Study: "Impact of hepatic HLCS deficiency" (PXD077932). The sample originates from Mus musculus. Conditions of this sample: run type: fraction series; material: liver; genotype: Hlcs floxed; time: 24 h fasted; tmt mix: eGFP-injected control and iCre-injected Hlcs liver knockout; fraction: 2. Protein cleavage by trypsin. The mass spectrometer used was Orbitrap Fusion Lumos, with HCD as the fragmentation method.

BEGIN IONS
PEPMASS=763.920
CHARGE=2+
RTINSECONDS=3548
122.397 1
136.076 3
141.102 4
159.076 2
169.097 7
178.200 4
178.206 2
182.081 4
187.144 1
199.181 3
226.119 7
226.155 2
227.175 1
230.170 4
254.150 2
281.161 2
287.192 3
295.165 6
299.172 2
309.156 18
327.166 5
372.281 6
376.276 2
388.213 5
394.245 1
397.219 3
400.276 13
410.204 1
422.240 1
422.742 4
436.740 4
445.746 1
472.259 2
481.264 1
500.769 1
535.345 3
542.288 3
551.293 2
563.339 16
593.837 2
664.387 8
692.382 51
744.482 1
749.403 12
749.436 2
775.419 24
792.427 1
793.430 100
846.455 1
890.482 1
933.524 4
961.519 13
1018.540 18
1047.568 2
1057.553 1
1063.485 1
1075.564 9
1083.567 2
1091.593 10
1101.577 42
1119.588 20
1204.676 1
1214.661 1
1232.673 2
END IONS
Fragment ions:
182.081 → y1 +Y
295.165 → y2 +L
287.192 → b1 +[TMT6plex]-G
400.276 → b2 +I
563.339 → b3 +Y
692.382 → b4 +E
793.430 → b5 +T
890.482 → b6 +P
961.519 → b7 +A
1018.540 → b8 +G
1119.588 → b9 +T
1232.673 → b10 +I
775.419 → b5-H2O
1101.577 → b9-H2O
1214.661 → b10-H2O
372.281 → a2
535.345 → a3
664.387 → a4
933.524 → a7
1091.593 → a9
1204.676 → a10
141.102 → internal PA-CO
159.076 → internal GT
169.097 → internal PA
199.181 → internal IL-CO
226.119 → internal PAG
227.175 → internal IL
327.166 → internal TPAG
136.076 → Imm-Y
230.170 → whole tag
Putative peptide: [TMT6plex]-GIYETPAGTILY
Certainty: secure, 99%
Backbone bonds with an ion: 11 of 11
Protein match: Argininosuccinate synthase (Ass1, P16460)